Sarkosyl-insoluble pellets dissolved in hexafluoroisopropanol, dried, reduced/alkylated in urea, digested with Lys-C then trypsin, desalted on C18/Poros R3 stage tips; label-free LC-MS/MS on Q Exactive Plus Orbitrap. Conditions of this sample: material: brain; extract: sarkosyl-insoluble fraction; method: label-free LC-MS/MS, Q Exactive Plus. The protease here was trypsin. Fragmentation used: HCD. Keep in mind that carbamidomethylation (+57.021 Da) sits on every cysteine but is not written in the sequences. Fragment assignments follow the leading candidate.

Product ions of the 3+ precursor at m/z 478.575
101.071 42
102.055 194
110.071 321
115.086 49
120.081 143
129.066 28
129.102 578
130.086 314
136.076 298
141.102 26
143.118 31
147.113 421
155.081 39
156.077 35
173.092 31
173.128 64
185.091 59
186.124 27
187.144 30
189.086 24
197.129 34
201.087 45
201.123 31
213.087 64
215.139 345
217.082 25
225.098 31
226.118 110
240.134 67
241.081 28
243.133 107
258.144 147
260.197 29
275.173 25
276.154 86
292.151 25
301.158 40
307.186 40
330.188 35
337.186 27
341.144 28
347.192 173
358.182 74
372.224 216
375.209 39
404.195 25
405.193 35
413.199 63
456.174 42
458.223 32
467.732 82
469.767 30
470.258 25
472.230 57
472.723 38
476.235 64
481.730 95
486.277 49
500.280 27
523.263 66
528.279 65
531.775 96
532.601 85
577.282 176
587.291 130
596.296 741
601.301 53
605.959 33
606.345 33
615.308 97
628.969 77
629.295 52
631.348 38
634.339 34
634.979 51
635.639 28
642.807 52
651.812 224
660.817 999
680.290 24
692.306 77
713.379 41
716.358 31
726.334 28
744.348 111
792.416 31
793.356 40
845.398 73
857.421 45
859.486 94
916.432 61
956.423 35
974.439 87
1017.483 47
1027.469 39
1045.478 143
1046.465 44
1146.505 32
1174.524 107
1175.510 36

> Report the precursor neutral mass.
Result 1432.703 Da; calc: (m/z − 1.00728) × 3.

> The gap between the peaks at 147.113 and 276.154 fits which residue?
The spacing comes out at 129.041. That corresponds to glutamate (E), residue mass 129.043.

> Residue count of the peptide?
A total of 12 residues.

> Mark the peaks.
E immonium = 102.055 | y1-H2O+ = 129.102 | y1-NH3+ = 130.086 | y1+ = 147.113 | internal EA-CO = 173.092 | internal TD-CO = 189.086 | internal EA = 201.087 | a2+ = 215.139 | internal TD = 217.082 | b2+ = 243.133 | y2-H2O+ = 258.144 | y2+ = 276.154 | y3+ = 347.192 | y4-H2O+ = 458.223 | y4+ = 476.235 | a4+ = 500.280 | y9-NH3++ = 523.263 | b4+ = 528.279 | y9++ = 531.775 | y5+ = 577.282 | y10-H2O++ = 587.291 | y10++ = 596.296 | y11-H2O++ = 651.812 | y11++ = 660.817 | y6+ = 692.306 | y7+ = 793.356

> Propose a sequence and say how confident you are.
LEERLTDTEAEK (prob. 0.99)

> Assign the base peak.
Identity of m/z 660.817: y11++ - the last 11 residues (EERLTDTEAEK), charge 2+.

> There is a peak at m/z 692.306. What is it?
m/z 692.306 is y6+: the last 6 residues (DTEAEK), charge 1+.